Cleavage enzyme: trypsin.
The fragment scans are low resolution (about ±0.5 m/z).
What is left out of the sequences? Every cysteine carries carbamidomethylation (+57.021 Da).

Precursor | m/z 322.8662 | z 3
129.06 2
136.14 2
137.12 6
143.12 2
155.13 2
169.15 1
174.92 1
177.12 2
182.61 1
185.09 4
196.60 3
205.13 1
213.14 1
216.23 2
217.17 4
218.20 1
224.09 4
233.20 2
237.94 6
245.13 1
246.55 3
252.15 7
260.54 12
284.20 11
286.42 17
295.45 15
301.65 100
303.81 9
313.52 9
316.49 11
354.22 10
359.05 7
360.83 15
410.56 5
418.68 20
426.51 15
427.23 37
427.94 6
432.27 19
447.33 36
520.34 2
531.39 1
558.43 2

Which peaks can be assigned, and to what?
185.09 y1 +R(+10), 284.20 y2 +V, 447.33 y3 +Y, 224.09 y3++, 427.23 y7++, 196.60 b4++, 520.34 b5 +Q, 260.54 b5++, 233.20 b2-NH3, 136.14 imm. Y

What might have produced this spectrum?
1. IK(+8)AAQYVR(+10)	0.99

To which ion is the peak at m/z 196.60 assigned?
The peak at m/z 196.60 comes from b4++, that is, the first 4 residues (IKAA), charge 2+.

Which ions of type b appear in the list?
b4 and b5.

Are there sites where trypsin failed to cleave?
Zero missed sites.

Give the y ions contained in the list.
y1, y2, y3 and y7.